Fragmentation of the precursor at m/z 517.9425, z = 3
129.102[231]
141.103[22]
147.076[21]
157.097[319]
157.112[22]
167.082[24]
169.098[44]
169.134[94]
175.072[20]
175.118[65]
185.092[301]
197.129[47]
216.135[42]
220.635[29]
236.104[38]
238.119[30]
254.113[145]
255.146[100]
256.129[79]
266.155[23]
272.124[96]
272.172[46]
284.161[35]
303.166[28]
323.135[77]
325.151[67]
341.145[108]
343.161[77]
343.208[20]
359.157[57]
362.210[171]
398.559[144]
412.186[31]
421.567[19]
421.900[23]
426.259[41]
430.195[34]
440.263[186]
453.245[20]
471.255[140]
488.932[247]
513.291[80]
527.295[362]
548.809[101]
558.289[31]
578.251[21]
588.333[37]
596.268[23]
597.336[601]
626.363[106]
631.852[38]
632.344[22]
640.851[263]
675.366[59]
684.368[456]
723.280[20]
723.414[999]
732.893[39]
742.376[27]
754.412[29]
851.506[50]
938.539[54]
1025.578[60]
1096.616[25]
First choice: SPSSPASSKPVSPPAR
Reliability: 0.95
Elemental formula: C66H110N20O23; Precursor mass error: +0.3 ppm; Intensity explained: 87%; Cleavages seen: 14 of 15; Source protein: Thioredoxin domain-containing protein (Amuc_1635, B2UM11); Protein's organism: Akkermansia muciniphila; Observed mass: 1550.806 Da; Residues the ladder does not order: P14-A15
What each peak is:
175.12,y1
343.21,y3
440.26,y4
220.64,y4²⁺
527.30,y5
626.36,y6
723.41,y7
362.21,y7²⁺
851.51,y8
426.26,y8²⁺
938.54,y9
1025.58,y10
513.29,y10²⁺
1096.62,y11
548.81,y11²⁺
597.34,y12²⁺
640.85,y13²⁺
684.37,y14²⁺
732.89,y15²⁺
488.93,y15³⁺
185.09,b2
272.12,b3
359.16,b4
255.15,y5-H2O²⁺
588.33,y12-H2O²⁺
631.85,y13-H2O²⁺
632.34,y13-NH3²⁺
675.37,y14-H2O²⁺
167.08,b2-H2O
254.11,b3-H2O
341.15,b4-H2O
596.27,b7-H2O
157.10,a2
141.10,int PA-CO
147.08,int SS-CO
169.10,int PA
169.13,int PV-CO
175.07,int SS
197.13,int PV
216.14,int SK
238.12,int SPA-H2O
256.13,int SPA
284.16,int PVS
303.17,int SSK
343.16,int SSPA
471.26,int PASSK

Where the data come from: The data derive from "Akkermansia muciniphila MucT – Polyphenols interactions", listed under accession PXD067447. The sample was prepared from Akkermansia muciniphila ATCC BAA-835. Digested with trypsin. These are HCD spectra acquired on Orbitrap Exploris 480.